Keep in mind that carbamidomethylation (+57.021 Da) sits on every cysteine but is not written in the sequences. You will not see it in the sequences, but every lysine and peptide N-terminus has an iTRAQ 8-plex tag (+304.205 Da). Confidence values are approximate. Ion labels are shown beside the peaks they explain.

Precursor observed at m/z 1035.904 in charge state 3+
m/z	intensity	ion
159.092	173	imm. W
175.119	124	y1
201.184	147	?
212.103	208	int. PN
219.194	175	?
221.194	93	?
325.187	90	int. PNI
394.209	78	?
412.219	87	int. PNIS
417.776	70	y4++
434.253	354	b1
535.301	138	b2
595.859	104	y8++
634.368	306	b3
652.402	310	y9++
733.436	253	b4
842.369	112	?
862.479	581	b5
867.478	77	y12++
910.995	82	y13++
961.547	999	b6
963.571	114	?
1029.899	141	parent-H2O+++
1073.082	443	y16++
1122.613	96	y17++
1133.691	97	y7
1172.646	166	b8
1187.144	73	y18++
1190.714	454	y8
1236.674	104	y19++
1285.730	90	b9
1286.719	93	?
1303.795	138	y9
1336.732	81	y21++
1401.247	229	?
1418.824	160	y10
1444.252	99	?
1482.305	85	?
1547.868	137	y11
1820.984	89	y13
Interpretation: ETVVEVPNISWEDIGGLEQVKR
Assignment confidence: 99%
Modifications: only the fixed ones; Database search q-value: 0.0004; Source protein: Cell division cycle protein 48 (hCdc48, B5Y3R0); Observed mass: 3104.690 Da

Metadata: The sample was prepared from Phaeodactylum tricornutum. Protein digestion was performed with trypsin. Recorded on LTQ Orbitrap Velos.